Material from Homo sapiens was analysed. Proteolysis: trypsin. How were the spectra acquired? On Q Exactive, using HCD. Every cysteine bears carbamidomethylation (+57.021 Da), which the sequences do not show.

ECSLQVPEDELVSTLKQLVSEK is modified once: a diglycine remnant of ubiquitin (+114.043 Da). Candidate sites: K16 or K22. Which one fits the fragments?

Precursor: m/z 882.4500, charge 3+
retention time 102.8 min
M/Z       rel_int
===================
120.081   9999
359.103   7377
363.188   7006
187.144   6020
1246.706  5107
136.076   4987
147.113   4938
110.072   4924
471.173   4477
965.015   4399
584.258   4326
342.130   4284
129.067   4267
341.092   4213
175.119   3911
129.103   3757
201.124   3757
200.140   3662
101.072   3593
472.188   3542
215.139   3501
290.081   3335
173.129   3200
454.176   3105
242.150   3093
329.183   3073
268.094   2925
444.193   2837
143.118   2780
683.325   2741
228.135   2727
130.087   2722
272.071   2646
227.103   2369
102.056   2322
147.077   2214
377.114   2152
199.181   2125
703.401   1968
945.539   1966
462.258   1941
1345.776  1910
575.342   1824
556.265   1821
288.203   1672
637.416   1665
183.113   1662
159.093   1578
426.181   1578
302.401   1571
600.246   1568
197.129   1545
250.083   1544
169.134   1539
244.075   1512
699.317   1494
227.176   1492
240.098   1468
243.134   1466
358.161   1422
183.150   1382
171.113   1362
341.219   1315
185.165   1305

K16 fits y1 at 147.113, y3 at 363.188 and y6 at 703.401; the alternative, K22, fails to. It is on K16, making the peptide ECSLQVPEDELVSTLK[GG]QLVSEK.

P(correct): 99%
Peaks accounted for: [(147.113, "y1"), (363.188, "y3"), (462.258, "y4"), (575.342, "y5"), (703.401, "y6"), (945.539, "y7"), (1246.706, "y10"), (1345.776, "y11"), (965.015, "y16++"), (290.081, "b2"), (377.114, "b3"), (129.103, "y1-H2O"), (130.087, "y1-NH3"), (272.071, "b2-H2O"), (359.103, "b3-H2O"), (472.188, "b4-H2O"), (600.246, "b5-H2O"), (699.317, "b6-H2O"), (102.056, "a1"), (329.183, "int SLQ"), (341.219, "int LQV"), (342.130, "int PED"), (358.161, "int DEL"), (471.173, "int PEDE"), (584.258, "int PEDEL"), (683.325, "int PEDELV"), (101.072, "imm(Q)")]